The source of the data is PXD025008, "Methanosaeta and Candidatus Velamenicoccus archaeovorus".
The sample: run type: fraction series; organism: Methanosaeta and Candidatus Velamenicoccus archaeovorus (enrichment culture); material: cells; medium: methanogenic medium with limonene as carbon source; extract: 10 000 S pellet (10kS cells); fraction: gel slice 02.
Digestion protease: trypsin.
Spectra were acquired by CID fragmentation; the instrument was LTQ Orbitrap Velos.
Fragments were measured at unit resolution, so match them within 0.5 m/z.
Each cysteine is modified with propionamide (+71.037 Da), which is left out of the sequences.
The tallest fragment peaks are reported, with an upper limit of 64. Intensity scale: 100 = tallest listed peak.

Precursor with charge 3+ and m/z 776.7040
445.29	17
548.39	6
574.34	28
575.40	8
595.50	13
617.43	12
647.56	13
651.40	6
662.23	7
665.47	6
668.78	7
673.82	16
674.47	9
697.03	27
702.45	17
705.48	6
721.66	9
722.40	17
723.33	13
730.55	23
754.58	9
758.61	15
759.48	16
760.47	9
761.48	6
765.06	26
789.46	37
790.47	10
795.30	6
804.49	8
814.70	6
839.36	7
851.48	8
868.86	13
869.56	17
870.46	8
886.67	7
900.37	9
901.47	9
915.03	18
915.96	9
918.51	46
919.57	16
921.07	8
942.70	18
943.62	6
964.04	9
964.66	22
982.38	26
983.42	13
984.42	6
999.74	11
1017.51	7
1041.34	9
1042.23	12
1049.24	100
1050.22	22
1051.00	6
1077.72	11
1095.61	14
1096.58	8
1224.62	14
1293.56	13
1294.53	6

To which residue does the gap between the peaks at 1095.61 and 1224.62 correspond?
The gap is 129.01, which matches glutamate (E), residue mass 129.04.

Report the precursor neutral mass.
In daltons, 2327.090, from (m/z − 1.00728) × 3.

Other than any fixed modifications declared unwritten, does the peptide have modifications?
No modification to report.

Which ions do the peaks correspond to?
1049.24 [b19++]; 918.51 [y8]; 789.46 [y7]; 574.34 [y5]; 697.03 [b13-H2O++]; 982.38 [b9]; 730.55 [y13++]; 964.66 [y17++]; 942.70 [b17++]; 722.40 [b7]; 702.45 [y6]; 445.29 [y4]; 919.57 [y8 13C]; 673.82 [y12++]; 1224.62 [b11]; 1095.61 [b10]; 983.42 [b9 13C]; 647.56 [b12-H2O++]; 617.43 [y11++]; 1077.72 [b20++]; 999.74 [b18++]; 790.47 [y7 13C]; 851.48 [b8-H2O]; 921.07 [y16++]; 575.40 [y5 13C]; 1096.58 [b10 13C]; 1017.51 [y9]; 839.36 [y15++]; 548.39 [b10++]; 651.40 [b6]

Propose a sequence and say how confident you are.
IDDGSYAFLLESVESQENVGR
Probability correct: 99%

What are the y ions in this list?
y4, y5, y6, y7, y8, y9, y11, y12, y13, y15, y16 and y17.

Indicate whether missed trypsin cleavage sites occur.
There are none.

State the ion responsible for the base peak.
m/z: 1049.24 | Ion: b19++ | Description: the first 19 residues (IDDGSYAFLLESVESQENV), charge 2+